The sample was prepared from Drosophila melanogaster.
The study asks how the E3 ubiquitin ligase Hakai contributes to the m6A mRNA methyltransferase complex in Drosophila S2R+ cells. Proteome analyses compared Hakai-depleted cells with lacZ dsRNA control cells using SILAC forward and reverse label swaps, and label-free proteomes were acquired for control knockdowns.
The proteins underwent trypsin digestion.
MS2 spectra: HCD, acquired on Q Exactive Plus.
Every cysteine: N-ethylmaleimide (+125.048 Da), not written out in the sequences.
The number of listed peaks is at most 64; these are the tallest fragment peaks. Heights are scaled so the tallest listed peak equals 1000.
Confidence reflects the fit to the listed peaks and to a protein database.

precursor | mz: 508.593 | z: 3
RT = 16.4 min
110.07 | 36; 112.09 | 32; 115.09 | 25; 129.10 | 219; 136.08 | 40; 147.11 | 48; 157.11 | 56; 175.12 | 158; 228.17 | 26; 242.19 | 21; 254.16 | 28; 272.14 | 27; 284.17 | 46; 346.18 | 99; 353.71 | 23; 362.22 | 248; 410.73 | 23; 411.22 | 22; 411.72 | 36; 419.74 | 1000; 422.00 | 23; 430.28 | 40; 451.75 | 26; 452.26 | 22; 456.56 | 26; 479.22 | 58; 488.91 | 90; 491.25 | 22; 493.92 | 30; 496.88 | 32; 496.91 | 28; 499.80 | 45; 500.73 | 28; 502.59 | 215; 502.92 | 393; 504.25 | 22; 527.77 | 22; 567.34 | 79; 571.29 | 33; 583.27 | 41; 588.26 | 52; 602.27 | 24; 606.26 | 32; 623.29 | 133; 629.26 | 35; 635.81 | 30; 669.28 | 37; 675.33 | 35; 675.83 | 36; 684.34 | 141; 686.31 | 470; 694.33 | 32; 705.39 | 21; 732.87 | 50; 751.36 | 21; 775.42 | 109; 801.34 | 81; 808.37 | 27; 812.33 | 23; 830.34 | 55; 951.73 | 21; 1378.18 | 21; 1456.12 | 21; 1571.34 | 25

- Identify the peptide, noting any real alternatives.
  RPESTDDRHAIAR
Match probability: 99%

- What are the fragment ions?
  y7++ 419.74, b6 686.31, prec-NH3+++ 502.92, y6++ 362.22, prec-H2O+++ 502.59, y1 175.12, y12++ 684.34, b7 801.34, y5 567.34, b8++ 479.22, y1-H2O 157.11, y5++ 284.17, b10++ 583.27, y4 430.28, b6-NH3 669.28, b12++ iso1 675.83, immonium H 110.07, b12++ 675.33, b5 571.29, immonium R-NH3 112.09, y11++ 635.81, b2 254.16, DR internal 272.14, y12+++ 456.56, y6-NH3++ 353.71, y7-H2O++ 410.73, y9++ 527.77, y7-NH3++ 411.22